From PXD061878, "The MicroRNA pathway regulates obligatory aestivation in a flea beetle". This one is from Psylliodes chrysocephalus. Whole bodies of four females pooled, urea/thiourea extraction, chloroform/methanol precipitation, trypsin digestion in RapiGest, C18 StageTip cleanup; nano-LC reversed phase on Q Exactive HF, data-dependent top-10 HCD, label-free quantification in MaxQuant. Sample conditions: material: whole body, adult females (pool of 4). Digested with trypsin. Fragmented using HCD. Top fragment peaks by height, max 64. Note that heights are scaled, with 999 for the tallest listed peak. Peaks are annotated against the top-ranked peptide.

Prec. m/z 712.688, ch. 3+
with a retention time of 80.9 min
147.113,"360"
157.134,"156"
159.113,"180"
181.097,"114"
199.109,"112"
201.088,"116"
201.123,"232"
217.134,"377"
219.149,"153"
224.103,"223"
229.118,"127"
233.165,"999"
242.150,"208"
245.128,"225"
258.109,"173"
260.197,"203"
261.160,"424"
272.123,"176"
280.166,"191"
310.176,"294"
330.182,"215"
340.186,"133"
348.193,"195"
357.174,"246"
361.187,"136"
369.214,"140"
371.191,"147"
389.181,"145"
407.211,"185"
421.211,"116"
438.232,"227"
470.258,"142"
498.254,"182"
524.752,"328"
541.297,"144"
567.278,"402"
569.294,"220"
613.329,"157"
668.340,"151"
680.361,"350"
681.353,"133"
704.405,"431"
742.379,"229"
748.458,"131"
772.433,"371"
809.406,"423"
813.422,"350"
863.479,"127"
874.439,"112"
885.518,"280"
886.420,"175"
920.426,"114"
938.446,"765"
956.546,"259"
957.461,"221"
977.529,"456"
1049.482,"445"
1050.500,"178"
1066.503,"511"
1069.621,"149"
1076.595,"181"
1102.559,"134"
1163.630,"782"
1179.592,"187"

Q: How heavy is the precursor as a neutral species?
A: Multiplying (m/z − 1.00728) by 3 gives a neutral mass of 2135.042 Da.

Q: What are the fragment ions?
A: y1 +K = 147.11 | y2 +Y = 310.18 | y3 +Q = 438.23 | y4 +E = 567.28 | y5 +L = 680.36 | y6 +E = 809.41 | y7 +E = 938.45 | y8 +Q = 1066.50 | y9 +I = 1179.59 | y15++ = 874.44 | b4 = 389.18 | b9 = 886.42 | b10 +A = 957.46 | y3-NH3 = 421.21 | y7-H2O = 920.43 | y8-NH3 = 1049.48 | y8-H2O++ = 524.75 | b3-H2O = 224.10 | b7-H2O = 668.34 | a4 = 361.19 | int(AEA) = 272.12 | int(PTVA) = 369.21 | int(IQE) = 371.19 | int(PTVAE) = 498.25 | int(PTVAEA) = 569.29

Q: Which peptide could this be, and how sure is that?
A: GSPFPTVAEAIQEELEQYK
Confidence: 99%
Next best: none close
Likely interfering peptide: LFSVNDFDLLLK, 2+, precursor 712.40. Ions: y2 = 260.20 | b2 = 261.16 | b3 = 348.19 | y6 = 748.46 | y8 = 977.53 | y9 = 1076.60 | y10 = 1163.63